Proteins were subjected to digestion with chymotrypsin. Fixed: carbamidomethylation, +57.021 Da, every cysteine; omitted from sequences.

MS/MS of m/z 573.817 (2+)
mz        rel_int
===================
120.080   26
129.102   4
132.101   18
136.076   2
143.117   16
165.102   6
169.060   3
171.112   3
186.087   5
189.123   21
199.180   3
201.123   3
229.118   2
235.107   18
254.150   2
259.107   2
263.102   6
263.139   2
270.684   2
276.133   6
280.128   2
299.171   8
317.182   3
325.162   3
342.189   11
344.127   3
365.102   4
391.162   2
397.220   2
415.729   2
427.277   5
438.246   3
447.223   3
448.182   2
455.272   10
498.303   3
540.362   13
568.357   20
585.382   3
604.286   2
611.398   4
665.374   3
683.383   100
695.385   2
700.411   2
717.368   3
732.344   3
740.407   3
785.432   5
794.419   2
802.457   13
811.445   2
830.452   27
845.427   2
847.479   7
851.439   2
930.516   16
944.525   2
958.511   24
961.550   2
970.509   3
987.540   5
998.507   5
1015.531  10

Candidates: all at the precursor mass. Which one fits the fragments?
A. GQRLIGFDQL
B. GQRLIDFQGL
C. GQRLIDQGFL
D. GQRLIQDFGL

Option B, GQRLIDFQGL.

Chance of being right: 99%
Peaks accounted for:
120.080  F immonium
132.101  y1
169.060  b2-NH3
171.112  y2-H2O
186.087  b2
189.123  y2
201.123  internal ID-CO
229.118  internal ID
235.107  internal DF-CO
263.102  internal DF
276.133  internal FQ
299.171  y3-H2O
317.182  y3
325.162  b3-NH3
342.189  b3
391.162  internal DFQ
415.729  b7^2+
427.277  a4
438.246  b4-NH3
447.223  y4-NH3
448.182  internal DFQG
455.272  b4
498.303  internal RLID
540.362  a5
568.357  b5
665.374  b6-H2O
683.383  b6
802.457  a7
830.452  b7
930.516  a8
944.525  y8-NH3
958.511  b8
961.550  y8
987.540  a9
998.507  b9-NH3
1015.531  b9